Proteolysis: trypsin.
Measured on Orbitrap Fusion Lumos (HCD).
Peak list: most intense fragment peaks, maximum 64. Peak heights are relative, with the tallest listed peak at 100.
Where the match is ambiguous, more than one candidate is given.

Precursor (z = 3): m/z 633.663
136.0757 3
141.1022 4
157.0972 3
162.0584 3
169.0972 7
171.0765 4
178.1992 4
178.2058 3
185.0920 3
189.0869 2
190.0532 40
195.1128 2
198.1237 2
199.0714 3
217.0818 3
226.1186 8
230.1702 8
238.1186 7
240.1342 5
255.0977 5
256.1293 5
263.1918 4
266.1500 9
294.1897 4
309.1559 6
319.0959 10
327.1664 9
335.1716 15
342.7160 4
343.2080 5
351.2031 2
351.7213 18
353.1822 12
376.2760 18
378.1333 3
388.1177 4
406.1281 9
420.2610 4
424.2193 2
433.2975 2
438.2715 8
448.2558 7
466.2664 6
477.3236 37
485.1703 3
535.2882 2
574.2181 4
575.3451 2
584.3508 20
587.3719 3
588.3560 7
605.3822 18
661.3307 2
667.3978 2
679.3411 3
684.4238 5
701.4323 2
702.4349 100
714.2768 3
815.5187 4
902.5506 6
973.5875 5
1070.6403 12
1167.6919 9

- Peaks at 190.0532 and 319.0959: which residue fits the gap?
  Spacing 129.0427 -> glutamate (E), residue mass 129.0426.

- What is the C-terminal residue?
  Lysine, written K.

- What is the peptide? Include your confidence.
    (ac)-M(ox)ESPAASPPASLPQTK(tmt): 99%

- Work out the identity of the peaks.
  141.1022 -> int PA-CO, 157.0972 -> int SP-CO, 162.0584 -> a1, 169.0972 -> int PA, 185.0920 -> int SP, 189.0869 -> int ES-CO, 190.0532 -> b1, 195.1128 -> int PP, 198.1237 -> int PQ-CO, 199.0714 -> int ES-H2O, 217.0818 -> int ES, 226.1186 -> int PQ, 230.1702 -> whole tag, 238.1186 -> int SPA-H2O, 240.1342 -> int PAA, 255.0977 -> b2-CH4SO, 256.1293 -> int SPA, 266.1500 -> int PPA, 294.1897 -> y3-H2O 2+, 309.1559 -> int PQT-H2O, 319.0959 -> b2, 327.1664 -> int PQT, 342.7160 -> y4-H2O 2+, 343.2080 -> y4-NH3 2+, 351.7213 -> y4 2+, 353.1822 -> int ASPP, 376.2760 -> y1, 378.1333 -> a3, 388.1177 -> b3-H2O, 406.1281 -> b3, 424.2193 -> int PAASP, 466.2664 -> int PPASL, 477.3236 -> y2, 485.1703 -> b4-H2O, 574.2181 -> b5, 575.3451 -> y9-H2O 2+, 584.3508 -> y9 2+, 587.3719 -> y3-H2O, 588.3560 -> y3-NH3, 605.3822 -> y3, 684.4238 -> y4-H2O, 702.4349 -> y4, 714.2768 -> b7-H2O, 815.5187 -> y5, 902.5506 -> y6, 973.5875 -> y7, 1070.6403 -> y8, 1167.6919 -> y9

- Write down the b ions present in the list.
  b1, b2, b3 and b5.